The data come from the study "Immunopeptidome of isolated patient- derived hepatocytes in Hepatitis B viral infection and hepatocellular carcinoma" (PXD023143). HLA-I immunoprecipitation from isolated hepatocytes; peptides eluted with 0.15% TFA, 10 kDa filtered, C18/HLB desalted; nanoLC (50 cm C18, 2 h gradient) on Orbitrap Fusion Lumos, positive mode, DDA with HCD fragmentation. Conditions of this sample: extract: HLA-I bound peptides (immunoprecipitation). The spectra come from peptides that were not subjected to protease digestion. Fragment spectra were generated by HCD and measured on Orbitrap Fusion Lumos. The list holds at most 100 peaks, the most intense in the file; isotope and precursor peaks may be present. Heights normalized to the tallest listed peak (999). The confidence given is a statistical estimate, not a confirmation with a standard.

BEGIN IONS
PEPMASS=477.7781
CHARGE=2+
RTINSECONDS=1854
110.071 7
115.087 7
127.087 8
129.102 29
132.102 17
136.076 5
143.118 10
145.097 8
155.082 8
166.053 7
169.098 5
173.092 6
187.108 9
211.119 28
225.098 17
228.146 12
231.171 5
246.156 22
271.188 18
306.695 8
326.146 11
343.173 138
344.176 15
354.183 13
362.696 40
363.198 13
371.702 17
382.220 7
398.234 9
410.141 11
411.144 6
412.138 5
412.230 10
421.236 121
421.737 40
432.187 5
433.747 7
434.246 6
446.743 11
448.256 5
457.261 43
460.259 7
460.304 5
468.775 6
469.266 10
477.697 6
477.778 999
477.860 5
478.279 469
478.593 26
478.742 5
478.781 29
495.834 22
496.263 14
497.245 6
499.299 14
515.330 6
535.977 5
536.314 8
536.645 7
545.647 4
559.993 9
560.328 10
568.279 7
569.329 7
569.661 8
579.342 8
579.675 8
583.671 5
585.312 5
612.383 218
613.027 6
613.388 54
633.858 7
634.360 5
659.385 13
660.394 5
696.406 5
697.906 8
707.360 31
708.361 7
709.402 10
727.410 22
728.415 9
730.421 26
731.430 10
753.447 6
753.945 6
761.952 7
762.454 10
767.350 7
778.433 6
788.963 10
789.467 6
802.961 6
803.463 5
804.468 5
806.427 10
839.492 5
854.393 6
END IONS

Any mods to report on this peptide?
Nope.

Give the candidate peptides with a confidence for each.
  ARDPGARVL	confident, 99%

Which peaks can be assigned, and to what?
| m/z | ion |
|---|---|
| 132.102 | y1 |
| 231.171 | y2 |
| 515.330 | y5 |
| 612.383 | y6 |
| 306.695 | y6++ |
| 727.410 | y7 |
| 228.146 | b2 |
| 343.173 | b3 |
| 497.245 | b5 |
| 568.279 | b6 |
| 362.696 | b7++ |
| 412.230 | b8++ |
| 709.402 | y7-H2O |
| 433.747 | y8-NH3++ |
| 211.119 | b2-NH3 |
| 326.146 | b3-NH3 |
| 707.360 | b7-NH3 |
| 354.183 | b7-NH3++ |
| 806.427 | b8-NH3 |
| 468.775 | p-H2O++ |
| 469.266 | p-NH3++ |
| 477.778 | p++ |
| 127.087 | internal PG-CO |
| 155.082 | internal PG |
| 382.220 | internal PGAR |
| 344.176 | b3 iso1 |
| 363.198 | b7++ iso1 |
| 434.246 | y8-NH3++ iso1 |
| 478.279 | p++ iso1 |
| 478.781 | p++ iso2 |
| 613.388 | y6 iso1 |
| 708.361 | b7-NH3 iso1 |
| 728.415 | y7 iso1 |